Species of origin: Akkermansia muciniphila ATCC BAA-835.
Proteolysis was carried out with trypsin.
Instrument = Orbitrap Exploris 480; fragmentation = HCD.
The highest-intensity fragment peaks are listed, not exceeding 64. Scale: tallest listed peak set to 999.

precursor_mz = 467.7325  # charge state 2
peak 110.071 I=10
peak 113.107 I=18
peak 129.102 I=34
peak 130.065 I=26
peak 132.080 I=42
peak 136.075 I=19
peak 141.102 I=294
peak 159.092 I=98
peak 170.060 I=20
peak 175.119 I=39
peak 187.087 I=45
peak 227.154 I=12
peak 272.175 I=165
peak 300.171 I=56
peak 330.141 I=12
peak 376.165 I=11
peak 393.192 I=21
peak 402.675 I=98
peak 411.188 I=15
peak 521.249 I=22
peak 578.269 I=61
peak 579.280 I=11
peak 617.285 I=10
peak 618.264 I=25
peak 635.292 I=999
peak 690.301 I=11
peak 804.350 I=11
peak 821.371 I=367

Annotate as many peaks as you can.
imm. W: 159.092
y1: 175.119
a2: 272.175
b2: 300.171
int(GGQS): 330.141
y3-NH3: 376.165
y3: 393.192
y7-NH3^2: 402.675
y7^2: 411.188
y4: 521.249
y5: 578.269
y6-H2O: 617.285
y6-NH3: 618.264
y6: 635.292
y7-NH3: 804.350
y7: 821.371

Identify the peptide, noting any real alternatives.
IWGGQSMR
Confidence in the match: confident
Also possible: none

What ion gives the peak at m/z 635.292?
Identity of m/z 635.292: y6 - the last 6 residues (GGQSMR), charge 1+.

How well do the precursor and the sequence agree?
The calculated m/z comes out at 467.7318, for an error of +1.5 ppm.

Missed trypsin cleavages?
The peptide contains none.

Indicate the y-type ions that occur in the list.
y1, y3, y4, y5, y6 and y7.